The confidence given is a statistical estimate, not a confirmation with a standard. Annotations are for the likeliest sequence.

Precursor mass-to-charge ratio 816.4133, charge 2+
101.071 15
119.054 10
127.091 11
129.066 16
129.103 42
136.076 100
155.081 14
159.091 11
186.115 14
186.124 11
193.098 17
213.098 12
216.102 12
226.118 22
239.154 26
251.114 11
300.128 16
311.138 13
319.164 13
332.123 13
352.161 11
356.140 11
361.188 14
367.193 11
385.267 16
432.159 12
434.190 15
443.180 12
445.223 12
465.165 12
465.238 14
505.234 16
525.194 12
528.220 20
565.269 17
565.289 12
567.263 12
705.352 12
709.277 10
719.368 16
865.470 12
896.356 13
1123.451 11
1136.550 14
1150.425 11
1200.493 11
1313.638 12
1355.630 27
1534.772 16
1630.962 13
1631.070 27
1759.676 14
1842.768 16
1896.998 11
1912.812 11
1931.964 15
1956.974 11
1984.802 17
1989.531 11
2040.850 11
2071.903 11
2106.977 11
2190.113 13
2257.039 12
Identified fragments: 719.368 y13²⁺; 1534.772 y14; 434.190 y4; 319.164 y3; 896.356 y7; 1313.638 b12; 865.470 b9; 159.091 imm(W); 367.193 b4
Best candidate: PPTAKAAVEWFDGKD
Confidence: 90%
PTMs: none | Theoretical neutral mass: 1630.7991 Da | Precursor error: +7.9 ppm | Cleavages seen: 7 of 14 | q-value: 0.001 | Source protein: RNA-binding protein EWS (EWSR1, Q01844)

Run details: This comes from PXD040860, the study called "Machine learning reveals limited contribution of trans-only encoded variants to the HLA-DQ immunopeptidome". The sample comes from Homo sapiens. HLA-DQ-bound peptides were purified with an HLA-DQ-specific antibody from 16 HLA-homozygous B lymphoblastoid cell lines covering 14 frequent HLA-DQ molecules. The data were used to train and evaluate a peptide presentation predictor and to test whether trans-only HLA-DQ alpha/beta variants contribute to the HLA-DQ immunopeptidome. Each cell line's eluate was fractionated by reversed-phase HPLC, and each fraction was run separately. Conditions of this sample: run type: fraction series; strain: IHW09023; material: HLA-homozygous B lymphoblastoid cells; medium: RPMI with 15% fetal bovine serum and sodium pyruvate; extract: HLA-DQ-bound peptides (SPVL3 antibody affinity eluate); fraction: RP-HPLC fraction 22. These peptides were analyzed without prior protease digestion. Instrument: TripleTOF 5600.